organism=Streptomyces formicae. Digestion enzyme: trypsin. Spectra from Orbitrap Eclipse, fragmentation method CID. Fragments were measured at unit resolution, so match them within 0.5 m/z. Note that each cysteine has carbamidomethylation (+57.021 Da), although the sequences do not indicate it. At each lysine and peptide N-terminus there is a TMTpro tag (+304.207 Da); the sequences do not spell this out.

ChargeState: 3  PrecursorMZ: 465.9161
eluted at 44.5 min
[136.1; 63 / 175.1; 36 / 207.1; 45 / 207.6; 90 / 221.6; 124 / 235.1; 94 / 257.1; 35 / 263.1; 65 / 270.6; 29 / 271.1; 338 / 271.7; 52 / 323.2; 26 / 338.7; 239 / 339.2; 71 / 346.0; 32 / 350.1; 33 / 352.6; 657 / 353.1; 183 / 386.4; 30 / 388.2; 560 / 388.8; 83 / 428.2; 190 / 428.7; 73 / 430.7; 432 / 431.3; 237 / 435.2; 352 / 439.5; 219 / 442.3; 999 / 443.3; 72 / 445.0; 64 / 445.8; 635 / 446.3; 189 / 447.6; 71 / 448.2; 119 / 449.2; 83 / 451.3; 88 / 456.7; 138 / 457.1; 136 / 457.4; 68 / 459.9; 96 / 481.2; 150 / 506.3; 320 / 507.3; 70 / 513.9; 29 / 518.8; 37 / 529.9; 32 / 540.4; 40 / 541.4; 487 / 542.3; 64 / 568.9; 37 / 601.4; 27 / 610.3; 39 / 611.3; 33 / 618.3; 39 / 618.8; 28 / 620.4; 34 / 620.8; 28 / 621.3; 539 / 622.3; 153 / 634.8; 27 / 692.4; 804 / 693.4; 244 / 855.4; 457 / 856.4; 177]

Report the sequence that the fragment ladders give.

The precursor at m/z 465.9161 with charge 3+ has a neutral mass of 1394.726 Da.

y series from the C-terminal end, starting value H2O + H+ (19.018):
y1 175.1: +156.1 = R
y3 435.2: +260.1 = a gap that may be E + M, or F + L/I, or L/I + M(+15.99), or P + Y (this step gives no order)
y4 506.3: +71.1 = A
y5 621.3: +115.0 = D
y6 692.4: +71.1 = A
y7 855.4: +163.0 = Y
Taking the last y ion from MH+ leaves 540.3 = a gap that may be H + V, after taking off the terminal +304.21 (this step gives no order)

b series | from N-terminus | start H+ (1.007):
b1 442.3: +441.3 = H with the terminal +304.21
b2 541.4: +99.1 = V

Reading, N- to C-terminus: HVYADA(260.1 Da)R (unresolved stretches are given as masses).

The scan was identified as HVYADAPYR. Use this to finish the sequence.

PY weighs 260.116, for the gap of 260.1.
Its calculated mass is 1394.727 Da, and the precursor gives 1394.726.

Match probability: 0.99
What each peak is: Y immonium at 136.1; y1 at 175.1; b1++ at 221.6; b2++ at 271.1; b3++ at 352.6; b4++ at 388.2; y7++ at 428.2; y3 at 435.2; b1 at 442.3; b1 isotope at 443.3; b5++ at 445.8; prec-H2O+++ at 459.9; b6++ at 481.2; y4 at 506.3; y4 isotope at 507.3; b7++ at 529.9; b2 at 541.4; b2 isotope at 542.3; y5 at 621.3; y5 isotope at 622.3; y6 at 692.4; y6 isotope at 693.4; y7 at 855.4; y7 isotope at 856.4